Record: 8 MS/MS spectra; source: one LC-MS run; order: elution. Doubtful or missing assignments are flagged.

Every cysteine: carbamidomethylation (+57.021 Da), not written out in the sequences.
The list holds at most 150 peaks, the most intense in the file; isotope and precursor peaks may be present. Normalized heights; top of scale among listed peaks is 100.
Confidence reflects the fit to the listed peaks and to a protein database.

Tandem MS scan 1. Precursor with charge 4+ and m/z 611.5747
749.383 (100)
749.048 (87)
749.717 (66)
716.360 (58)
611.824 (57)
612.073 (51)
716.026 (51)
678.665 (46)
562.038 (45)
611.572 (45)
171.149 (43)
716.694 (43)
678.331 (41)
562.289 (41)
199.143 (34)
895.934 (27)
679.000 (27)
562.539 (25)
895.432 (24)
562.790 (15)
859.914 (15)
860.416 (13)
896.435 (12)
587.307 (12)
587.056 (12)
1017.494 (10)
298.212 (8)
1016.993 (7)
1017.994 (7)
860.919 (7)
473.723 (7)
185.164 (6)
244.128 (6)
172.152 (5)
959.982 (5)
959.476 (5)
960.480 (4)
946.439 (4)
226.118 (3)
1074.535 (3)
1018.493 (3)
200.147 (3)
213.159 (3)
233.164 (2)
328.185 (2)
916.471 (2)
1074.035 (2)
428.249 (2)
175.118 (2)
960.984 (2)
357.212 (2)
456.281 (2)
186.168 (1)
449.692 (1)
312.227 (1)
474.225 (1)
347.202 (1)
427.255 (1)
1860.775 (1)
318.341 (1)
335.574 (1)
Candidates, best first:
  VVVLDKAEFPRDKPCGDGLTAR [90%]
Calculated mass: 2442.2689 Da | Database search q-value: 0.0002 | Protein match: Geranylgeranyl reductase (MSMEI_0998, I7G7T9) | Organism: Mycolicibacterium smegmatis | Precursor neutral mass: 2442.270 Da
Peaks accounted for: 175.118 = y1, 347.202 = y3, 946.439 = y9, 473.723 = y9 2+, 1074.535 = y10, 859.914 = y15 2+, 895.432 = y16 2+, 959.476 = y17 2+, 1016.993 = y18 2+, 678.331 = y18 3+, 716.026 = y19 3+, 749.048 = y20 3+, 562.038 = y20 4+, 199.143 = b2, 298.212 = b3, 171.149 = a2, 611.572 = p 4+, 185.164 = int. VL-CO, 213.159 = int. VL, 244.128 = int. DK, 312.227 = int. VVL, 328.185 = int. VLD, 357.212 = int. LDK, 427.255 = int. VVLD, 428.249 = int. LDKA, 456.281 = int. VLDK, 172.152 = a2 isotope, 186.168 = int. VL-CO isotope, 200.147 = b2 isotope, 474.225 = y9 2+ isotope, 562.289 = y20 4+ isotope, 562.539 = y20 4+ 2nd isotope, 562.790 = y20 4+ 3rd isotope, 611.824 = p 4+ isotope, 612.073 = p 4+ 2nd isotope, 678.665 = y18 3+ isotope, 679.000 = y18 3+ 2nd isotope, 716.360 = y19 3+ isotope, 716.694 = y19 3+ 2nd isotope, 749.383 = y20 3+ isotope, 749.717 = y20 3+ 2nd isotope, 860.416 = y15 2+ isotope, 860.919 = y15 2+ 2nd isotope, 895.934 = y16 2+ isotope, 896.435 = y16 2+ 2nd isotope, 959.982 = y17 2+ isotope, 960.480 = y17 2+ 2nd isotope, 960.984 = y17 2+ 3rd isotope, 1017.494 = y18 2+ isotope, 1017.994 = y18 2+ 2nd isotope, 1018.493 = y18 2+ 3rd isotope

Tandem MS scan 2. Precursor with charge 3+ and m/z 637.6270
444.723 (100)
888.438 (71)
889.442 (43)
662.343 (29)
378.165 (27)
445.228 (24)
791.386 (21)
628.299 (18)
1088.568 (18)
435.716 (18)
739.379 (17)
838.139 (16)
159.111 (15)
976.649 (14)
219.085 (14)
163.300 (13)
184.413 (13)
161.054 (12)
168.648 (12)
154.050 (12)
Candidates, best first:
  SVTM(+15.99)TADDSVPEETSIGR [60%]
Precursor neutral mass: 1909.859 Da
Peaks accounted for: 662.343 = y6, 791.386 = y7, 888.438 = y8, 444.723 = y8 2+, 435.716 = y8-H2O 2+, 159.111 = a2, 445.228 = y8 2+ isotope, 889.442 = y8 isotope

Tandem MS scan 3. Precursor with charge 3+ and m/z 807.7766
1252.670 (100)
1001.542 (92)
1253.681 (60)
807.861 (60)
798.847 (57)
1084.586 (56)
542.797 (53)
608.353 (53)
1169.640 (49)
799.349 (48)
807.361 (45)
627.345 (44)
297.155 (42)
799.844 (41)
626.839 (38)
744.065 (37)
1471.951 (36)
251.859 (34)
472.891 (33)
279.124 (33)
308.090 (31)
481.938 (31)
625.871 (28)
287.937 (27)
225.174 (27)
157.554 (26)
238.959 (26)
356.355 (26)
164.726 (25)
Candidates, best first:
  SRPPVAPPAQPAPAPAQFAAPVQR [60%]
Precursor neutral mass: 2420.308 Da
Peaks accounted for: 1084.586 = y10, 542.797 = y10 2+, 1252.670 = y12, 626.839 = y12 2+, 608.353 = b6, 1001.542 = b10, 1169.640 = b12, 297.155 = int. PAQ, 627.345 = y12 2+ isotope, 1253.681 = y12 isotope

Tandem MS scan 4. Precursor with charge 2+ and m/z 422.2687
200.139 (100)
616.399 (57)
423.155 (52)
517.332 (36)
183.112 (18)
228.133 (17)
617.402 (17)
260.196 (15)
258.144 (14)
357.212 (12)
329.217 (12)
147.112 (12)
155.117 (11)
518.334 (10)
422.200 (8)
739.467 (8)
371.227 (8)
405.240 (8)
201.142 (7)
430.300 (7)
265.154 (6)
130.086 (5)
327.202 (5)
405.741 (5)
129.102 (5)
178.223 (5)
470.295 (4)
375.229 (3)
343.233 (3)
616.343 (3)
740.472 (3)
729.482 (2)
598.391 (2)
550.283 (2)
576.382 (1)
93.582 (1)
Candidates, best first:
  NLVSGLIK [99%]
Calculated mass: 842.5226 Da | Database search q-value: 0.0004 | Protein match: Decaprenyl-phosphate phosphoribosyltransferase (MSMEG_6401, A0R626) | Organism: Mycolicibacterium smegmatis | Precursor neutral mass: 842.523 Da
Peaks accounted for: 147.112 = y1, 260.196 = y2, 430.300 = y4, 517.332 = y5, 616.399 = y6, 729.482 = y7, 228.133 = b2, 327.202 = b3, 129.102 = y1-H2O, 130.086 = y1-NH3, 598.391 = y6-H2O, 200.139 = a2, 258.144 = int. SGL, 357.212 = int. LVSG, 371.227 = int. SGLI, 201.142 = a2 isotope, 518.334 = y5 isotope, 617.402 = y6 isotope

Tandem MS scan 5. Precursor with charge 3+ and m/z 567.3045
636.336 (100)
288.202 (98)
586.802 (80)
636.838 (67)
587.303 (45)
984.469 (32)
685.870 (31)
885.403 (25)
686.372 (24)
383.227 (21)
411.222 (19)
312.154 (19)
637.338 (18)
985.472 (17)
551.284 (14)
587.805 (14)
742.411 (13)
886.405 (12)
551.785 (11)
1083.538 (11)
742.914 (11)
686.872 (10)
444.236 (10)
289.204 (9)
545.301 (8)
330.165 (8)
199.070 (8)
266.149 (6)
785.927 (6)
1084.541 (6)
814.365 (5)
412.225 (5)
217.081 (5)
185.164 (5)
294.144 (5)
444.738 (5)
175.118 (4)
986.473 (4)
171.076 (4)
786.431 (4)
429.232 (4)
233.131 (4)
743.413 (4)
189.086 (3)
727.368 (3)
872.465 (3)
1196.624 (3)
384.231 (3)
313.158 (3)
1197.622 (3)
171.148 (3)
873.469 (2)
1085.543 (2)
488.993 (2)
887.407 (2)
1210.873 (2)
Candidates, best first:
  ESLVVAVDRADAADLR [99%]
Calculated mass: 1698.8901 Da | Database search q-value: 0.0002 | Protein match: glycine oxidase (thiO, I7F6N2) | Organism: Mycolicibacterium smegmatis | Precursor neutral mass: 1698.892 Da
Peaks accounted for: 175.118 = y1, 288.202 = y2, 545.301 = y5, 444.236 = y8 2+, 551.284 = y10 2+, 586.802 = y11 2+, 636.336 = y12 2+, 685.870 = y13 2+, 742.411 = y14 2+, 785.927 = y15 2+, 217.081 = b2, 330.165 = b3, 429.232 = b4, 199.070 = b2-H2O, 312.154 = b3-H2O, 411.222 = b4-H2O, 189.086 = a2, 289.204 = y2 isotope, 313.158 = b3-H2O isotope, 412.225 = b4-H2O isotope, 444.738 = y8 2+ isotope, 551.785 = y10 2+ isotope, 587.303 = y11 2+ isotope, 587.805 = y11 2+ 2nd isotope, 636.838 = y12 2+ isotope, 637.338 = y12 2+ 2nd isotope, 686.372 = y13 2+ isotope, 686.872 = y13 2+ 2nd isotope, 742.914 = y14 2+ isotope, 743.413 = y14 2+ 2nd isotope, 786.431 = y15 2+ isotope

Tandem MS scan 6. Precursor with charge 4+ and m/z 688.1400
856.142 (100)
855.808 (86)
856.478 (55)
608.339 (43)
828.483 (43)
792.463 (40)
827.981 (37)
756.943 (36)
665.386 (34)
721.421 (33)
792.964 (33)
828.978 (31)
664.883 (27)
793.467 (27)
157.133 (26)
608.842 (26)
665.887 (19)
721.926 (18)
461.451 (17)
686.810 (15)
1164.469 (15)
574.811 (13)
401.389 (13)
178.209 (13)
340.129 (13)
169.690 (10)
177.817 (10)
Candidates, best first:
  ALTGRPGVNQTAAALLSQTVGLLRGER [90%]
Calculated mass: 2748.5359 Da | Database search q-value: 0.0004 | Protein match: ATP synthase subunit b-delta (atpFH, A0R203) | Organism: Mycolicibacterium smegmatis | Precursor neutral mass: 2748.531 Da
Peaks accounted for: 608.339 = y11 2+, 664.883 = y12 2+, 721.421 = y13 2+, 756.943 = y14 2+, 792.463 = y15 2+, 827.981 = y16 2+, 855.808 = y25 3+, 574.811 = b12-H2O 2+, 157.133 = a2, 608.842 = y11 2+ isotope, 665.386 = y12 2+ isotope, 665.887 = y12 2+ 2nd isotope, 721.926 = y13 2+ isotope, 792.964 = y15 2+ isotope, 793.467 = y15 2+ 2nd isotope, 828.483 = y16 2+ isotope, 828.978 = y16 2+ 2nd isotope, 856.142 = y25 3+ isotope, 856.478 = y25 3+ 2nd isotope

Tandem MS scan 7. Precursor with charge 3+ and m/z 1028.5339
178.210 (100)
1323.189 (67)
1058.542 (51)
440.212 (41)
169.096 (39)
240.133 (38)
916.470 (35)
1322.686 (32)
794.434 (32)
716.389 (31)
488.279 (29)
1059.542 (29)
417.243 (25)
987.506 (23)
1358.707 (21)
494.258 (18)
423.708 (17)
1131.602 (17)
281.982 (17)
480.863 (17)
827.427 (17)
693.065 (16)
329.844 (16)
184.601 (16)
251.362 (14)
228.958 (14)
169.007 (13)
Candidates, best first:
  AEPAAPAPVEKPTAAPVDEIAAAAEEVAAQAK [60%]
Precursor neutral mass: 3082.580 Da
Peaks accounted for: 417.243 = y4, 488.279 = y5, 716.389 = y7, 916.470 = y9, 987.506 = y10, 494.258 = y10 2+, 1058.542 = y11, 1322.686 = y27 2+, 440.212 = b5, 827.427 = y8-H2O, 169.096 = int. PA, 240.133 = int. PAA, 1059.542 = y11 isotope, 1323.189 = y27 2+ isotope

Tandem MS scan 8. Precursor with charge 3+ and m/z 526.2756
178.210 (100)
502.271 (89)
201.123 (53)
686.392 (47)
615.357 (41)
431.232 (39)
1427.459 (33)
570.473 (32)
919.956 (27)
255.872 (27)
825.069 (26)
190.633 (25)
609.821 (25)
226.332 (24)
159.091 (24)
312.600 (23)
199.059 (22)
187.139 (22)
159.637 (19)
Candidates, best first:
  DIWFETVAIAQQR [90%]
Calculated mass: 1575.8045 Da | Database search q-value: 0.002 | Precursor neutral mass: 1575.805 Da
Peaks accounted for: 431.232 = y3, 502.271 = y4, 615.357 = y5, 686.392 = y6, 201.123 = a2, 159.091 = imm W

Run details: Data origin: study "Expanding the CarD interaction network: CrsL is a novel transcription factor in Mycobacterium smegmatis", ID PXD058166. This sample is of Mycolicibacterium smegmatis origin. The sample: material: cells; genotype: wild type (untagged); time: stationary phase (24 h); medium: Middlebrook 7H9 with 0.2% glycerol and 0.05% Tween 80; extract: anti-FLAG immunoprecipitation eluate. Proteolysis: trypsin. How were the spectra acquired? On Orbitrap Fusion Lumos, using HCD.